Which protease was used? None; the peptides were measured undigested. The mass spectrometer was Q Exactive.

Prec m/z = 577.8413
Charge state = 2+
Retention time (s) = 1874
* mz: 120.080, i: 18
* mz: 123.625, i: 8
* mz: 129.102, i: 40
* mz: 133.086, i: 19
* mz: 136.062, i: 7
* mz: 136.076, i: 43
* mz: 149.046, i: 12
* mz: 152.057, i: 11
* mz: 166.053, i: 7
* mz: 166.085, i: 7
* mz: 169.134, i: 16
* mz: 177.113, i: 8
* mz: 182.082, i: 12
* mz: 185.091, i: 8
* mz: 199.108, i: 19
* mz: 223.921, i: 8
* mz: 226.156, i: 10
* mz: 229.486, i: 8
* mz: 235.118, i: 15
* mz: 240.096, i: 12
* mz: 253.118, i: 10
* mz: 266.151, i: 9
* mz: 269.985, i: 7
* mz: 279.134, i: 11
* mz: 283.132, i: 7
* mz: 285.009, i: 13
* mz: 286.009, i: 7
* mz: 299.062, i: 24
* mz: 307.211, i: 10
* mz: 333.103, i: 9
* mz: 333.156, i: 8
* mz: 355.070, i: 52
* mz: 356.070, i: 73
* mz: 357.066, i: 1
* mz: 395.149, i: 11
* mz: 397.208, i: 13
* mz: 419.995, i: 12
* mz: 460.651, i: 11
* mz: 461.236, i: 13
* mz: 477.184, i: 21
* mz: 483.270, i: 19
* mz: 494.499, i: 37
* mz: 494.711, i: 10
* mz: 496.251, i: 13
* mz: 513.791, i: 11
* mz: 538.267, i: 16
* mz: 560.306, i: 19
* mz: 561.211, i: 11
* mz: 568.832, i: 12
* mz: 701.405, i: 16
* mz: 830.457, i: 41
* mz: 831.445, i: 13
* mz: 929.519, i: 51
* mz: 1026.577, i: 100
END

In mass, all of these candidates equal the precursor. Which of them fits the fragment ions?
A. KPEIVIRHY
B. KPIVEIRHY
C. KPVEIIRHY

KPVEIIRHY, labeled C.

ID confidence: very strong, 99%
Peak labels: 182.082: y1 +Y; 701.405: y5; 830.457: y6 +E; 929.519: y7 +V; 1026.577: y8 +P; 513.791: y8++; 226.156: b2 +KP; 307.211: b3-H2O; 568.832: prec-H2O++; 136.076: imm. Y